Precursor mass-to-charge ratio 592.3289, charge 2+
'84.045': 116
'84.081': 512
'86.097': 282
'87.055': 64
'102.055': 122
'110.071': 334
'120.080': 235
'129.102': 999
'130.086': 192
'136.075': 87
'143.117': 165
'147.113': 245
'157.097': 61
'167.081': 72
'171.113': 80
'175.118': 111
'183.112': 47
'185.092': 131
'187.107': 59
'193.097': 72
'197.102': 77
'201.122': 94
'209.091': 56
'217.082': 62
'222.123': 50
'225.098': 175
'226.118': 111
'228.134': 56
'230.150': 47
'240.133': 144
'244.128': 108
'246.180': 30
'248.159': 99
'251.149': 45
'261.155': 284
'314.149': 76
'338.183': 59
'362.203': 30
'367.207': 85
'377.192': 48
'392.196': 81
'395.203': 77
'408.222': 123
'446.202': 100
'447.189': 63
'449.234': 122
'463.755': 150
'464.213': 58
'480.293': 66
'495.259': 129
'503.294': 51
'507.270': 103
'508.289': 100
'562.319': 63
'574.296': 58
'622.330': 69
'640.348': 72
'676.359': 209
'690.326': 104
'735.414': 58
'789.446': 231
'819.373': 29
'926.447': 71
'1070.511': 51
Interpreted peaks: y1 = 147.113, y2 = 248.159, y3 = 362.203, y4 = 449.234, y5 = 562.319, y6 = 676.359, y7 = 789.446, y8^2+ = 463.755, y9^2+ = 507.270, b2 = 171.113, b4 = 395.203, b5 = 508.289, b6 = 622.330, b7 = 735.414, y1-H2O = 129.102, y1-NH3 = 130.086, b3-H2O = 240.133, b4-H2O = 377.192, a2 = 143.117, a3 = 230.150, a4 = 367.207, a5 = 480.293, LSH internal = 338.183, Imm-K-NH3 = 84.081, Imm-L/I = 86.097, Imm-N = 87.055, Imm-H = 110.071
Potential peptides:
  GLSHLNISNTK | 90%
Elemental formula: C50H86N16O17 | Explained intensity: 58% | Backbone bonds with an ion: 9 of 10 | Organism: Mytilus edulis | Order taken from the database: G1-L2

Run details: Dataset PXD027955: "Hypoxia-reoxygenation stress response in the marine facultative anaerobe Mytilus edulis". The sample material stems from Mytilus edulis. Sample conditions: material: digestive gland mitochondria; extract: phosphoprotein enrichment; treatment: hypoxia-reoxygenation (10 min anoxia, 15 min reoxygenation). Protease used: trypsin. Acquired on Q Exactive.